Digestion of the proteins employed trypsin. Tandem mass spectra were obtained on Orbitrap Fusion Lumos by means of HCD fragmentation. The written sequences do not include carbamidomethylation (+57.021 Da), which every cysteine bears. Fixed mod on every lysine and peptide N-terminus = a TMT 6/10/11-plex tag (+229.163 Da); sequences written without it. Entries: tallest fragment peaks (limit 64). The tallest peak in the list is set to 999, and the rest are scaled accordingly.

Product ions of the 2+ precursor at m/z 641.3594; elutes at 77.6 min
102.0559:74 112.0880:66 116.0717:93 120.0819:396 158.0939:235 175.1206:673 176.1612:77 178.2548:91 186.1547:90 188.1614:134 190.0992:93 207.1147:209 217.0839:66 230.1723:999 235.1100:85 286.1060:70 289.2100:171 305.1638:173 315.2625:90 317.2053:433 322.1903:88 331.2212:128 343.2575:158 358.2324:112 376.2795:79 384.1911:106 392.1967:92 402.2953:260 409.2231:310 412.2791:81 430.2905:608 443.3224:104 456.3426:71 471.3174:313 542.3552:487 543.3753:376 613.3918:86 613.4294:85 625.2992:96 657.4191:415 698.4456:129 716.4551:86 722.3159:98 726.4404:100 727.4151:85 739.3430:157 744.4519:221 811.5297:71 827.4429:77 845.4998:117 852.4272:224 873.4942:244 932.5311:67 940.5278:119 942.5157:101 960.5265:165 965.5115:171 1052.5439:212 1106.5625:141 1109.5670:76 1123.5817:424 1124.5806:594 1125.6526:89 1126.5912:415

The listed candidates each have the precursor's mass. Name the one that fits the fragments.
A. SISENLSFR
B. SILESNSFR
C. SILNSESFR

SILNSESFR (C). For the b and y ions, the match counts are 9 for A, 11 for B and 14 for C.

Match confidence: near certain
Peak annotations: 102.06 = immonium E | 112.09 = immonium R-17 | 120.08 = immonium F | 158.09 = y1-17 | 175.12 = y1 | 207.11 = internal SF-28 | 217.08 = internal SE | 230.17 = cleaved tag | 235.11 = internal SF | 289.21 = a1 | 305.16 = y2-17 | 317.21 = b1 | 322.19 = y2 | 392.20 = y3-17 | 402.30 = a2 | 409.22 = y3 | 412.28 = b2-18 | 430.29 = b2 | 543.38 = b3 | 625.30 = y5 | 657.42 = b4 | 716.46 = a5 | 722.32 = y6-17 | 726.44 = b5-18 | 739.34 = y6 | 744.45 = b5 | 845.50 = a6 | 852.43 = y7 | 873.49 = b6 | 932.53 = a7 | 942.52 = b7-18 | 960.53 = b7 | 965.51 = y8